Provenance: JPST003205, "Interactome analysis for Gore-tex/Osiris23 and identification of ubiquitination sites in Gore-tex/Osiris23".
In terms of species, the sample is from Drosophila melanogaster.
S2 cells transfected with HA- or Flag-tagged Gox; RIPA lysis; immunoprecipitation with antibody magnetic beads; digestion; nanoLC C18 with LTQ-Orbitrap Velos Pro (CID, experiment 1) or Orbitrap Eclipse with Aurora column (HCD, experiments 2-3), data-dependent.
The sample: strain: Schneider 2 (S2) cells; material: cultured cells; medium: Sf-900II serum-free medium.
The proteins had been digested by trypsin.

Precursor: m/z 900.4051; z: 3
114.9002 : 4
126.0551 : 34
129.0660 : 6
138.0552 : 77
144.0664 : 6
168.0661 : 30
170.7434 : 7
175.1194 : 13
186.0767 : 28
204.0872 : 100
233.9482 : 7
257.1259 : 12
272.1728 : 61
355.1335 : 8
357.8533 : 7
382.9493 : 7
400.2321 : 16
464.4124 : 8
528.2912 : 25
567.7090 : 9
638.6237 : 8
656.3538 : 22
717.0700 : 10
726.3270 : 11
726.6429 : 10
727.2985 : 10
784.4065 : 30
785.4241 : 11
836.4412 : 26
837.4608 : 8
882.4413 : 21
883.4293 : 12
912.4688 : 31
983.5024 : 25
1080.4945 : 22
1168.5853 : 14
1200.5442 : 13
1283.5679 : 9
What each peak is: y1 (175.12); y2 (272.17); y3 (400.23); y4 (528.29); y5 (656.35); y6 (784.41); y7 (912.47); y8 (983.50); y10 (1168.59); b6-H2O (355.13); b10-NH3 (727.30); internal GQA (257.13)
Leading candidate: GGGGGSGSNLNEQTAEDGQAQQQQQPR - 90%
Precursor neutral mass: 2698.193 Da